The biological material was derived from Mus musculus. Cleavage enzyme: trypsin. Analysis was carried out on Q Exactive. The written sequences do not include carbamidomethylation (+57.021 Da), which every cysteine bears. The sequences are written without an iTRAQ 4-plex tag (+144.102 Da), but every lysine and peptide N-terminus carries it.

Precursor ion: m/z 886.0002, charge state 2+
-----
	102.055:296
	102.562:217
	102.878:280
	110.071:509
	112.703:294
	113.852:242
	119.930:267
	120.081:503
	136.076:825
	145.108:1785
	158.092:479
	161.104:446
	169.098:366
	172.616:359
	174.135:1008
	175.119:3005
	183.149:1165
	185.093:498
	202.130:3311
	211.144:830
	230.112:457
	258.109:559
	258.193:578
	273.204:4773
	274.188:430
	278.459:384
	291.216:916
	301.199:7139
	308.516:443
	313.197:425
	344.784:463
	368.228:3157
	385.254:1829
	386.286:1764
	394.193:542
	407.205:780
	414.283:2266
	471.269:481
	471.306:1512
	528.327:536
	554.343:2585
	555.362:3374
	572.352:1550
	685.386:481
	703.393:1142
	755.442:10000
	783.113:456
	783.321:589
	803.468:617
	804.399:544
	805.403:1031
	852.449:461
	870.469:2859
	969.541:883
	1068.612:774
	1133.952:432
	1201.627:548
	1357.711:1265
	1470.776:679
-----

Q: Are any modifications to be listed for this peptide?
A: Reportable modification: yes; deamidation on N9.

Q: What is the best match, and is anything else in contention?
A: GVIGTMVVN(deam)AEGIPIR (99%)

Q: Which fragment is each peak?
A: 102.055 Imm-E | 145.108 intact tag | 158.092 y1-NH3 | 174.135 a1 | 175.119 y1 | 183.149 int IP-CO | 202.130 b1 | 211.144 int IP | 258.109 int AEG | 273.204 a2 | 301.199 b2 | 368.228 y3-NH3 | 385.254 y3 | 386.286 a3 | 414.283 b3 | 471.306 b4 | 554.343 b5-H2O | 555.362 y5 | 572.352 b5 | 685.386 b6-H2O | 703.393 b6 | 755.442 y7 | 870.469 y8 | 969.541 y9 | 1068.612 y10 | 1357.711 y13

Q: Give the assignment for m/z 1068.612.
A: m/z 1068.612 = y10; the last 10 residues (VVNAEGIPIR), charge 1+.

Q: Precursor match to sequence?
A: By calculation the m/z is 885.9988, which means an error of +1.5 ppm.

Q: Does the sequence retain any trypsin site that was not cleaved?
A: None present.

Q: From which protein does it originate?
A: Dynein light chain roadblock-type 2 (Dynlrb2, Q9DAJ5), residues 16 to 31.